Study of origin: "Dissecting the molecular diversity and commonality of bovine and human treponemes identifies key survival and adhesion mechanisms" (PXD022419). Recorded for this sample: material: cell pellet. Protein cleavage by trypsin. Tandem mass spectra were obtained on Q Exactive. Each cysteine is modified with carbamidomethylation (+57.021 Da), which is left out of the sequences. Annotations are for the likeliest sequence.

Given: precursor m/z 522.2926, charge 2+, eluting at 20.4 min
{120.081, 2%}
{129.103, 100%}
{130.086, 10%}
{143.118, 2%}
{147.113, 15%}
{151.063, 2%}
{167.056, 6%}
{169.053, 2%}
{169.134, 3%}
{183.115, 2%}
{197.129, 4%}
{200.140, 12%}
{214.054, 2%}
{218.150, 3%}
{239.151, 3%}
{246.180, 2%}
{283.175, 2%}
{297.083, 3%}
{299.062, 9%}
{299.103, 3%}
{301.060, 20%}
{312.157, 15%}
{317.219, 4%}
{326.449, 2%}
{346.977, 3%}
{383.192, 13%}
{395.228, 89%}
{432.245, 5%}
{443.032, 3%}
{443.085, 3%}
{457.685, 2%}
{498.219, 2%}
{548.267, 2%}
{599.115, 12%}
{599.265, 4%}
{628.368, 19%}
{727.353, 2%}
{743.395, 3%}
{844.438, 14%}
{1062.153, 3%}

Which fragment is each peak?
147.113  y(1)
246.180  y(2)
317.219  y(3)
432.245  y(4)
628.368  y(6)
743.395  y(7)
844.438  y(8)
200.140  b(2)
129.103  y(1)-H2O
130.086  y(1)-NH3
183.115  b(2)-NH3
283.175  b(3)-H2O
312.157  int DPV
383.192  int PVDA

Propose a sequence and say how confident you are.
AKTDPVDAVK
Probability: 0.99
Other contenders: none close

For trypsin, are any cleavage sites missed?
Missed cleavage count: 1; located after K2.

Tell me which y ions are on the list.
y1, y2, y3, y4, y6, y7 and y8.